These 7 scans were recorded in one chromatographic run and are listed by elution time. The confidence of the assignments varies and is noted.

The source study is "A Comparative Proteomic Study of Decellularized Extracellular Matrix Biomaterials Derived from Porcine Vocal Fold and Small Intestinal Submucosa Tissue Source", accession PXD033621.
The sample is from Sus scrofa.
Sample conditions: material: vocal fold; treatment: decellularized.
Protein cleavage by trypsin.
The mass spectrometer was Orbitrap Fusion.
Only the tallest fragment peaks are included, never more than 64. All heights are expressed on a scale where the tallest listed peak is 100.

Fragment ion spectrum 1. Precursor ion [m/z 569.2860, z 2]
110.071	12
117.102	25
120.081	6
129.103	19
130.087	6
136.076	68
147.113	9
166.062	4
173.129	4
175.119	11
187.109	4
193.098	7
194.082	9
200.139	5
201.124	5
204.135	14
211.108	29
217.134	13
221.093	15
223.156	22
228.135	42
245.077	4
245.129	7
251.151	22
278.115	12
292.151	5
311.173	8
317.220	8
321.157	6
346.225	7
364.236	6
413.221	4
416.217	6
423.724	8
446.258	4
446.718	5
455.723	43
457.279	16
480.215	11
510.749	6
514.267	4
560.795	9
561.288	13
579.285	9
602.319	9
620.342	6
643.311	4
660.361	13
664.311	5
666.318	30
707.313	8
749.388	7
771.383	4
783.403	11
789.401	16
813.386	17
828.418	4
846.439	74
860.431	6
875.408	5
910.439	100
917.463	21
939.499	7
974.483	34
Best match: VQPFSVM(ox)EGK
Confidence: very high, 99%
Error: +3.4 ppm; Bonds covered: 7 of 9; Stretches of unproven order: V1-Q2, M7-E8
Peak identities: {"120.081": "F immonium", "129.103": "y1-H2O", "130.087": "y1-NH3", "147.113": "y1", "187.109": "y2-NH3", "200.139": "a2", "204.135": "y2", "211.108": "b2-NH3", "228.135": "b2", "416.217": "y4-CH4SO", "423.724": "y8-CH4SO^2", "446.718": "y8-H2O^2", "455.723": "y8^2", "480.215": "y4", "510.749": "y9-H2O^2", "579.285": "y5", "602.319": "y6-CH4SO", "666.318": "y6", "707.313": "internal PFSVM(ox)E", "749.388": "y7-CH4SO", "813.386": "y7", "846.439": "y8-CH4SO", "910.439": "y8"}
Another precursor seems to contribute: YGGAEVDELGK (2+), giving b2 221.093, b3 278.115, y3 317.220, y5 561.288, y6 660.361, y7 789.401, y9 917.463, y10 974.483

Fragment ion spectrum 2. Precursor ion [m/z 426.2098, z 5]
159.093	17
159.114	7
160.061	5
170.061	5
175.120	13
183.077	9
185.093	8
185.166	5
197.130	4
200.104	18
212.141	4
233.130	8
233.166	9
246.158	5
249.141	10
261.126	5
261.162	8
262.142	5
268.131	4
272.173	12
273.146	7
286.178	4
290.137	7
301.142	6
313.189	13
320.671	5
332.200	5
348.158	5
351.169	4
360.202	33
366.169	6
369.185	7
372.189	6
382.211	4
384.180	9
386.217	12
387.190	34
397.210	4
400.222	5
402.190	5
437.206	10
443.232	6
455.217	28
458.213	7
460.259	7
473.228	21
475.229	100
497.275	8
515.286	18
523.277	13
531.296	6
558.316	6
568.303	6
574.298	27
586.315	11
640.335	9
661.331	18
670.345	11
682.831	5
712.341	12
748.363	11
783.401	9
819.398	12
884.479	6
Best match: TKPYSWGDGNHTLFHNPR
Confidence: very high, 99%
Error: +2.1 ppm; Bonds covered: 7 of 17; Stretches of unproven order: T1-W6, G7-H11, T12-L13
Peak identities: {"159.093": "W immonium", "175.120": "y1", "212.141": "b2-H2O", "262.142": "y4^2", "272.173": "y2", "386.217": "y3", "402.190": "b7-NH3^2", "523.277": "y4", "670.345": "y5", "682.831": "y12^2", "884.479": "y7"}
Another precursor seems to contribute: AQIFASSVDNAR (3+), giving b2 200.104, y2 246.158, b3 313.189, y3 360.202, b4 460.259, y4 475.229, b5 531.296, y5 574.298, y6 661.331, y7 748.363, y8 819.398

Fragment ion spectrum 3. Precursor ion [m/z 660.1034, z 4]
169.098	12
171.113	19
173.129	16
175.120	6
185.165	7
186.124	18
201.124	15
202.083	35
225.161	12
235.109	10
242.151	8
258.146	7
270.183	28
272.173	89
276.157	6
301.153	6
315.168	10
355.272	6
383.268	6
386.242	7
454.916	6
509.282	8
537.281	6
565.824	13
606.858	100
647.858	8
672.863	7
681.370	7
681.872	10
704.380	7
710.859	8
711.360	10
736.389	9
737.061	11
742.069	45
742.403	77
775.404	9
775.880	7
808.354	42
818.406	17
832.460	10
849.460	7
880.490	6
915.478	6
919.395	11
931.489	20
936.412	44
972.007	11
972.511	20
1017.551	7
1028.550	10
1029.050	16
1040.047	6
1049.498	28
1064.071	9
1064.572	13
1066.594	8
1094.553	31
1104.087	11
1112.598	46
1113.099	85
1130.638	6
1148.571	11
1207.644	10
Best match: ISNVPAINNKLEHLYLNNNSIEK
Confidence: very high, 99%
Error: -2.9 ppm; Bonds covered: 11 of 22; Stretches of unproven order: I1-S2, N8-H13, N17-I21, E22-K23
Peak identities: {"173.129": "a2", "201.124": "b2", "258.146": "y2-H2O", "276.157": "y2", "301.153": "internal SNV", "315.168": "b3", "742.069": "y19^3", "742.403": "y19^3 M+1", "818.406": "y7", "849.460": "y14-NH3^2", "931.489": "y8", "972.007": "y16^2", "972.511": "y16^2 M+1", "1028.550": "y17^2", "1029.050": "y17^2 M+1", "1064.071": "y18^2", "1064.572": "y18^2 M+1", "1094.553": "y9", "1104.087": "y19-NH3^2", "1112.598": "y19^2", "1113.099": "y19^2 M+1", "1207.644": "y10"}

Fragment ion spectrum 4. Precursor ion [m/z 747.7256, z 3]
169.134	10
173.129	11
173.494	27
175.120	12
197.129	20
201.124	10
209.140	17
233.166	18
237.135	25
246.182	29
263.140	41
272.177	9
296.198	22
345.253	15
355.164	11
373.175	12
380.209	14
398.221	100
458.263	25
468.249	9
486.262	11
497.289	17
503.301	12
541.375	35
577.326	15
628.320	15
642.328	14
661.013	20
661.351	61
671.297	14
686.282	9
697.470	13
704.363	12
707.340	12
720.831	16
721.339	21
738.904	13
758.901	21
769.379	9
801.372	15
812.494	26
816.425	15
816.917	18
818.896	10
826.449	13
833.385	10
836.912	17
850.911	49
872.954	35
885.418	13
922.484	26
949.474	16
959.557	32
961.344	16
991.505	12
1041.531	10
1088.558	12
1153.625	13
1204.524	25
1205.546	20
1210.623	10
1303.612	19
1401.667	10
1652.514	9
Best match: FLHVLDTFDGHFDGVPVVVK
Confidence: very high, 99%
Error: -3.6 ppm; Bonds covered: 13 of 19; Stretches of unproven order: F1-L2, L5-D6, F8-D9, G10-H11, P16-V17, V19-K20
Peak identities: {"169.134": "internal VP-CO", "173.129": "y3^2", "197.129": "internal VP", "209.140": "internal HV-CO", "233.166": "a2", "237.135": "internal HV", "246.182": "y2", "296.198": "internal VPV", "345.253": "y3", "380.209": "b3-H2O", "398.221": "b3", "497.289": "b4", "541.375": "y5", "577.326": "y11^2", "661.013": "y18^3", "697.470": "y7", "758.901": "y14^2", "801.372": "b14^2", "812.494": "y8", "826.449": "b7", "850.911": "b15^2", "872.954": "y16^2", "922.484": "y17^2", "959.557": "y9", "1088.558": "b9", "1153.625": "y11"}

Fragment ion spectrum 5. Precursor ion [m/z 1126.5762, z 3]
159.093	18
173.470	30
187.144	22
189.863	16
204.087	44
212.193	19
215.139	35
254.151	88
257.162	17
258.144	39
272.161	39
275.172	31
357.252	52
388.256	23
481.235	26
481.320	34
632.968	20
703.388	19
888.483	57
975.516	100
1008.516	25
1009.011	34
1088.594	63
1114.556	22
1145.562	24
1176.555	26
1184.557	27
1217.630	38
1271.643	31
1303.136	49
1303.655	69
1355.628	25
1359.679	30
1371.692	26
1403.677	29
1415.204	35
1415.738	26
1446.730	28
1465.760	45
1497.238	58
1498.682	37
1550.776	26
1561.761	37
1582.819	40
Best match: LTGLTSSISEM(ox)ILGHLFSQEELSGNSELIQK
Confidence: high, 90%
Error: -0.1 ppm; Bonds covered: 14 of 30; Stretches of unproven order: L1-T2, S9-L13, G14-F17, S18-E20, G24-L28, Q30-K31
Peak identities: {"187.144": "a2", "215.139": "b2", "254.151": "b3-H2O", "257.162": "y2-H2O", "258.144": "y2-NH3", "272.161": "b3", "275.172": "y2", "388.256": "y3", "888.483": "y8", "975.516": "y9", "1008.516": "y18^2", "1009.011": "y18^2 M+1", "1088.594": "y10", "1145.562": "b21^2", "1217.630": "y11", "1303.136": "y23^2", "1359.679": "y24^2", "1446.730": "y26^2", "1497.238": "y27^2", "1561.761": "y14"}

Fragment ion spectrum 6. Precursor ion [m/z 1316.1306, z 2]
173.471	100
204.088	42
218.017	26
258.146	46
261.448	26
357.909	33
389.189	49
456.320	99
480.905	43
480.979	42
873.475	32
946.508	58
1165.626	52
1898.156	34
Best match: TVGMVAGDEESYEVFADLFDPVIK
Confidence: low, 60%
Close rivals: something else [low, 40%]
Peak identities: {"258.146": "b3", "389.189": "b4", "456.320": "y4", "946.508": "y8"}

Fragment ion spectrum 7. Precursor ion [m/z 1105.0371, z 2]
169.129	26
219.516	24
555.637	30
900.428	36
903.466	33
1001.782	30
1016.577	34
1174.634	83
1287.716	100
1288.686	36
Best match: AMDFDQDVLSALAEVEQLSK
Confidence: low, 60%
Close rivals: something else [low, 40%]
Peak identities: {"903.466": "y8", "1016.577": "y9", "1174.634": "y11", "1287.716": "y12"}